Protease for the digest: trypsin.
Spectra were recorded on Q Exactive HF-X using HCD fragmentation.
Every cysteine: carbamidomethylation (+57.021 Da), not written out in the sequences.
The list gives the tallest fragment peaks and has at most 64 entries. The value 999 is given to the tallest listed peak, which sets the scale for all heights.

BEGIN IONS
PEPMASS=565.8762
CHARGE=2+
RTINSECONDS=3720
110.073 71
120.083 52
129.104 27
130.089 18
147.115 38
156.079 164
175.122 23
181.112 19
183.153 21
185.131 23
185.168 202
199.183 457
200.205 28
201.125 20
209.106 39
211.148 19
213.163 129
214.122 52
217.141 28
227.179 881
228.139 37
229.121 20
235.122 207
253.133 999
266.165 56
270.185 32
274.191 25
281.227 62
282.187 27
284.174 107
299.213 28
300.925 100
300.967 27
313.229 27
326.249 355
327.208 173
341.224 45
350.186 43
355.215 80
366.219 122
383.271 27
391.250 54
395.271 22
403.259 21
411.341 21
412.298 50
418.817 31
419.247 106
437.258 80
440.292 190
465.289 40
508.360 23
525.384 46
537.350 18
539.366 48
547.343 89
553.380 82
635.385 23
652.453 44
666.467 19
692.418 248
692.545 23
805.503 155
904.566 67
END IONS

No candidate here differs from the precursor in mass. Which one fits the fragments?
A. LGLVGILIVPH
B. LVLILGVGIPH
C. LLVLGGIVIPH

C - LLVLGGIVIPH. Series b and y, matched ions: 7 for A, 7 for B and 11 for C.

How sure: very strong
Labelled peaks: 110.073 = H immonium | 156.079 = y1+ | 183.153 = internal IP-CO | 185.168 = internal LV-CO | 199.183 = a2+ | 211.148 = internal IP | 213.163 = internal LV | 227.179 = b2+ | 228.139 = internal LGG | 235.122 = y2-H2O+ | 253.133 = y2+ | 270.185 = internal VLG | 326.249 = b3+ | 327.208 = internal VLGG | 341.224 = internal LGGI | 366.219 = y3+ | 383.271 = internal LVLG | 403.259 = y8++ | 465.289 = y4+ | 525.384 = a6+ | 553.380 = b6+ | 666.467 = b7+ | 692.418 = y7+ | 805.503 = y8+ | 904.566 = y9+